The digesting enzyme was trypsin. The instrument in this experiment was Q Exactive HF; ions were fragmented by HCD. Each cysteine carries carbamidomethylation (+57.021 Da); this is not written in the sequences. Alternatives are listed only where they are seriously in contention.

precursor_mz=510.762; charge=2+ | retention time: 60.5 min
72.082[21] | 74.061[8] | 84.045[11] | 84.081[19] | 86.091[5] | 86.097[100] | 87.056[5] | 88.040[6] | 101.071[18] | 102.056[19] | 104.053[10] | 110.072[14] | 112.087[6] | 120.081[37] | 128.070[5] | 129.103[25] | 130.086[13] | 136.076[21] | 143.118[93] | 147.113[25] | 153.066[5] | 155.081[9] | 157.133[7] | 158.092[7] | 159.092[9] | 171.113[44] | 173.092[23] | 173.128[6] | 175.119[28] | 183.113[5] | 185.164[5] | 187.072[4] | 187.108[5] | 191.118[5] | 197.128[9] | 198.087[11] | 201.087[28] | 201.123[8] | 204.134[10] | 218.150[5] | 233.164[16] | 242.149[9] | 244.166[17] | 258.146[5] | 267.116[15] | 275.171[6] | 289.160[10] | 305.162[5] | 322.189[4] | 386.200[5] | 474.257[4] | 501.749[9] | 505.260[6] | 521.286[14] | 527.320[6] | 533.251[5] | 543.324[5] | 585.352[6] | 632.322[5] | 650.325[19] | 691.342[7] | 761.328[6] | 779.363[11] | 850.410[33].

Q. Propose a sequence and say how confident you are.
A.
- GIAEEAQFR, probability 99%

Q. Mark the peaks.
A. 175.119: y1, 322.189: y2, 521.286: y4, 650.325: y5, 779.363: y6, 850.410: y7, 171.113: b2, 242.149: b3, 158.092: y1-NH3, 305.162: y2-NH3, 632.322: y5-H2O, 143.118: a2, 501.749: prec-H2O^2, 173.092: internal AE-CO, 201.087: internal AE, 84.045: immonium E-H2O, 86.097: immonium L/I, 101.071: immonium Q, 102.056: immonium E, 112.087: immonium R-NH3, 120.081: immonium F

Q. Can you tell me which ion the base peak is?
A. The m/z 86.097 peak is immonium L/I, meaning the immonium ion of leucine or isoleucine.